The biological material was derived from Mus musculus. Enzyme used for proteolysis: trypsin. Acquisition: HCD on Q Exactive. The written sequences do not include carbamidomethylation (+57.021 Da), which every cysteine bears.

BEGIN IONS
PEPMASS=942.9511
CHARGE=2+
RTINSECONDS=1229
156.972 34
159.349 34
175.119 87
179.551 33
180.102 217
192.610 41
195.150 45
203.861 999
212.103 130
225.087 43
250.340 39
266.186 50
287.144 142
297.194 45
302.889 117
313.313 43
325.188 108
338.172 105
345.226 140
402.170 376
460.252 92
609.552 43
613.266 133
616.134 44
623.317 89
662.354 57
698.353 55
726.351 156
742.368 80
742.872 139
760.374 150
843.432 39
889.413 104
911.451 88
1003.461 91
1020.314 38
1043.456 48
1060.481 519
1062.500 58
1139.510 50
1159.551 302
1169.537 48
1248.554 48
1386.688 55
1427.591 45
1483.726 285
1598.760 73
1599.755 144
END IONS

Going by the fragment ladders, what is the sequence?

The uncharged mass of the precursor at m/z 942.9511 (2+) is 1883.888 Da.

y ladder, starting at 19.018 for water plus a proton, read from the C-terminus:
y1 175.119: +156.101 = R
y3 345.226: +170.107 = a gap that fits A + V, or G + L/I (order open)
y4 460.252: +115.026 = D
y5 623.317: +163.065 = Y
y6 760.374: +137.057 = H
y7 889.413: +129.039 = E
y8 1003.461: +114.048 = N
y9 1060.481: +57.020 = G
y10 1159.551: +99.070 = V
y12 1386.688: +227.137 = a gap that fits A + R, or L/I + N, or Q + V (order open)
y13 1483.726: +97.038 = P
y14 1598.760: +115.034 = D
Subtracting the last y ion from MH+: 286.13 = an unresolved gap

b series read N-terminus first; origin at a proton (1.007):
b 287.144: +286.137 = an unresolved gap
b 402.170: +115.026 = D
b 613.266: +211.096 = a gap that fits N + P (order open)
b 726.351: +113.085 = L/I

Joining the ladders at b 613.266 and y 1386.688: 114.05 = N

So far the sequence reads <gap 286.137>DPNLVGNEHYD<gap 170.107>R, with masses in place of the unread parts. Mass does not tell L from I, so L stands for either.

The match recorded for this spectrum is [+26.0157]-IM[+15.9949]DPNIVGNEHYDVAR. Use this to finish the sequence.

286.137: [+26.0157]-IM[+15.9949], 286.135 by calculation
170.107: VA, 170.106 by calculation
Total: 1883.884 Da calculated, 1883.888 Da from the precursor.

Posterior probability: 90%
Fragment matches: 175.119 is y1, 345.226 is y3, 460.252 is y4, 623.317 is y5, 760.374 is y6, 889.413 is y7, 1003.461 is y8, 1060.481 is y9, 1159.551 is y10, 1386.688 is y12, 1483.726 is y13, 742.368 is y13++, 1598.760 is y14, 287.144 is b2, 402.170 is b3, 613.266 is b5, 726.351 is b6, 1043.456 is y9-NH3, 338.172 is b3-CH4SO, 662.354 is b6-CH4SO, 698.353 is a6, 212.103 is internal PN, 325.188 is internal PNI, 742.872 is y13++ M+1